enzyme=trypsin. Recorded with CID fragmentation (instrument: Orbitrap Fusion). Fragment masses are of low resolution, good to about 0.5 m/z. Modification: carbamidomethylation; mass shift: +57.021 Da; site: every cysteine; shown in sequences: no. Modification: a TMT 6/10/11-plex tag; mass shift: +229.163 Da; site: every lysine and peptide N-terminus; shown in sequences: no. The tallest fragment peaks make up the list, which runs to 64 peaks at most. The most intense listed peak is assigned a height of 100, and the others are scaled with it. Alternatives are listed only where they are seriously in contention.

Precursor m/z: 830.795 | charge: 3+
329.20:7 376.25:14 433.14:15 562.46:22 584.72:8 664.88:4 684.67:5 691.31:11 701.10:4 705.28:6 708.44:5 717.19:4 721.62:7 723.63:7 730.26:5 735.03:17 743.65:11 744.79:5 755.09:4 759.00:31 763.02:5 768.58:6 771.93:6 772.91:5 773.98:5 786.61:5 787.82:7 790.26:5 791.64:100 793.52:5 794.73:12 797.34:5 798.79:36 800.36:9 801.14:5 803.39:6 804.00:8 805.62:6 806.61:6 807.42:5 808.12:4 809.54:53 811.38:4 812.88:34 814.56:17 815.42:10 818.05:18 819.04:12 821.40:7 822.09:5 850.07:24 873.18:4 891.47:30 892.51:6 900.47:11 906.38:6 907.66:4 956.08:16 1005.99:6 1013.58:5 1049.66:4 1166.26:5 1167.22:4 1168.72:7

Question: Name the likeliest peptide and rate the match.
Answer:
1. VPPNGLVVYCGTIVTEEGK: confident, 99%

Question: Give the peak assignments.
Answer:
b1	329.20
y1	376.25
y2	433.14
y3	562.46
b9 2+	584.72
b10 2+	664.88
y4	691.31
b12-H2O 2+ or y11-NH3 2+	735.03
y11 2+	743.65
b13-H2O 2+	791.64
b13 2+	800.36
b14 2+	850.07
y6	891.47
y6 isotope	892.51
b15 2+	900.47
b16-H2O 2+	956.08
b9	1168.72

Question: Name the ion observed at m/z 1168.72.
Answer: Peak m/z 1168.72 -> b9: the first 9 residues (VPPNGLVVY), charge 1+.

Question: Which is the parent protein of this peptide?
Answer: Eukaryotic peptide chain release factor subunit 1 (ETF1, P62495), residues 88 to 106.

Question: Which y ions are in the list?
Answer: y1, y2, y3, y4, y6 and y11.

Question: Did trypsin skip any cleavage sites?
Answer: No, none.